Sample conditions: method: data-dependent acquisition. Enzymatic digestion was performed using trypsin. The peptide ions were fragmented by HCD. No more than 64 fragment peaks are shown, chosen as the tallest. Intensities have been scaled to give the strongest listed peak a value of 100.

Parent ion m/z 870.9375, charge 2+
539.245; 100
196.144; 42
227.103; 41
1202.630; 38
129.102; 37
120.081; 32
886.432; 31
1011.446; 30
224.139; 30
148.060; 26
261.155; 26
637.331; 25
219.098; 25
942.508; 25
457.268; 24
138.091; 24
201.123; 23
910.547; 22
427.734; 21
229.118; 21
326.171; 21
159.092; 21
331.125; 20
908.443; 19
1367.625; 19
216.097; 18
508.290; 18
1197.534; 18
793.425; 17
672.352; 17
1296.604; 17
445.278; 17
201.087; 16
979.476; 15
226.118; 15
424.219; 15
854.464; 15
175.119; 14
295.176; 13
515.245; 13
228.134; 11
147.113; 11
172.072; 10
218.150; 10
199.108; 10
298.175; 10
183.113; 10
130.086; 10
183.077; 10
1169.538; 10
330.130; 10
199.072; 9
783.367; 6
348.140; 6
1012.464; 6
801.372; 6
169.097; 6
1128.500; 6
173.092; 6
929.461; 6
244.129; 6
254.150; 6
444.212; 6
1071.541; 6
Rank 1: QLAED[-18.0106]PFNNWVALNK
Reliability: 0.55
Next best: QLAE[-18.0106]DPFNNWVALNK - 0.30; something else - 0.15
Explained peaks (first sequence): 147.113 -> y1 | 261.155 -> y2 | 445.278 -> y4 | 1202.630 -> y10 | 539.245 -> b5 | 783.367 -> b7 | 1011.446 -> b9 | 1197.534 -> b10 | 1296.604 -> b11 | 1367.625 -> b12 | 129.102 -> y1-H2O | 130.086 -> y1-NH3 | 244.129 -> y2-NH3 | 224.139 -> b2-H2O | 295.176 -> b3-H2O | 424.219 -> b4-H2O | 1169.538 -> a10 | 120.081 -> F immonium | 159.092 -> W immonium